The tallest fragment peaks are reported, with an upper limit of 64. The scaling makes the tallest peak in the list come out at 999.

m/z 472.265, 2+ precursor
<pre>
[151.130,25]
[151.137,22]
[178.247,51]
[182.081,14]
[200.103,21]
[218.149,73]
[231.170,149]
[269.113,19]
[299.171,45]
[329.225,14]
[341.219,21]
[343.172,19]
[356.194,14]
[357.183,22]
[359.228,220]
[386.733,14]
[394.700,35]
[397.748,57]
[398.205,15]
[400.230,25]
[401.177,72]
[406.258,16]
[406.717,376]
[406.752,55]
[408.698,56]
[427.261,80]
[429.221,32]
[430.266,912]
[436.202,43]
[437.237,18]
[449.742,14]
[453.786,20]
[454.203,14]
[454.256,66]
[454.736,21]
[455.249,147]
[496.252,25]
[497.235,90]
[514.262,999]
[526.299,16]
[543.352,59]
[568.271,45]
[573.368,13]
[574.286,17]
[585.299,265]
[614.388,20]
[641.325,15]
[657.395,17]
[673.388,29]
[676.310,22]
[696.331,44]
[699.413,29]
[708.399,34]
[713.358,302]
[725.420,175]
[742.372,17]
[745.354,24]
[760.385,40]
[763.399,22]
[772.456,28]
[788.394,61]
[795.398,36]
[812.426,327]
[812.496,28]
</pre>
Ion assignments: {"y2": 231.170, "y3": 359.228, "y4": 430.266, "y5": 543.352, "y6": 657.395, "b4": 401.177, "b5": 514.262, "b6": 585.299, "b7": 713.358, "b8": 812.426, "y3-H2O": 341.219, "b5-H2O": 496.252, "b5-NH3": 497.235, "b6-NH3": 568.271, "b7-NH3": 696.331, "b8-NH3": 795.398, "int. QA": 200.103, "int. ANI": 299.171}
Peptide: SQANIAQVL - near certain
Modifications: none
Monoisotopic mass: 942.5134 Da
Intensity explained: 65%
Bonds covered: 6 of 8
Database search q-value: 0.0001
Measured neutral mass: 942.515 Da

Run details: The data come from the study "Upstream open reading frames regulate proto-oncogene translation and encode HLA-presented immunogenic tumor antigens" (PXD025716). This one is from Homo sapiens. The sample: material: CD34-enriched hematopoietic progenitor cells from mobilized blood; clinical group: benign (no hematological malignancy); extract: HLA class I peptides (W6/32 immunoaffinity); method: nano-LC-MS/MS, Orbitrap Fusion Lumos, CID, positive. Data were acquired on peptides that had not been treated with a protease. Which fragmentation method? CID.